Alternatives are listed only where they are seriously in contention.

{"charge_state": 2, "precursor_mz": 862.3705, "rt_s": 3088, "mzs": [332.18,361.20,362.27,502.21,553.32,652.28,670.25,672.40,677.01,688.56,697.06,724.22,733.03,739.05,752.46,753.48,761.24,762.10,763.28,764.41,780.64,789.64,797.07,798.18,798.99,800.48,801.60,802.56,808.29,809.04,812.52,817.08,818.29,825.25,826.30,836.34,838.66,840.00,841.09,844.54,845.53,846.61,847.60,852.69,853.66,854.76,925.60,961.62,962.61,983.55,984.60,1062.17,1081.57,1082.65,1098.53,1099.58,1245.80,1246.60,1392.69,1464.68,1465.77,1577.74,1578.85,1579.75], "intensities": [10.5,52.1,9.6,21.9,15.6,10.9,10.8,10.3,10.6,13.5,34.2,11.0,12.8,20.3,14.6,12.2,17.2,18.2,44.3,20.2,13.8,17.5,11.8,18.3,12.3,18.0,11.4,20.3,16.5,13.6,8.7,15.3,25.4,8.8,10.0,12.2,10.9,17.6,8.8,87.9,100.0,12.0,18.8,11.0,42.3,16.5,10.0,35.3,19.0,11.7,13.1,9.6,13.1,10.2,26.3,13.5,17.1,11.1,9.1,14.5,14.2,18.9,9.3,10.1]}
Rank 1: MAEFFDC[+57.0215]ELNGQLK and a sodium ion in place of a proton (+21.982 Da), position not fixed by the fragments
Assignment confidence: 90%
Species: Trypanosoma brucei
Ions assigned: b6 = 763.28, prec-H2O 2+ = 853.66, y8 = 961.62, y11 2+ = 697.06, y9 = 1098.53, b6 13C = 764.41, y8 13C = 962.61, b13 = 1577.74, y10 = 1245.80, b12 = 1464.68, b12 13C = 1465.77, y9 13C = 1099.58, y9-NH3 = 1081.57, y13 2+ = 797.07, y10 13C = 1246.60, b3 = 332.18, y6 = 672.40, y9-NH3 13C = 1082.65, b13 13C = 1578.85, y11 = 1392.69

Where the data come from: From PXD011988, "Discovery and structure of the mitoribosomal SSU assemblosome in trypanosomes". Sample origin: Trypanosoma brucei brucei TREU927. The digesting enzyme was trypsin. Source instrument: LTQ Orbitrap Elite. Fragment m/z values are accurate only to about 0.5.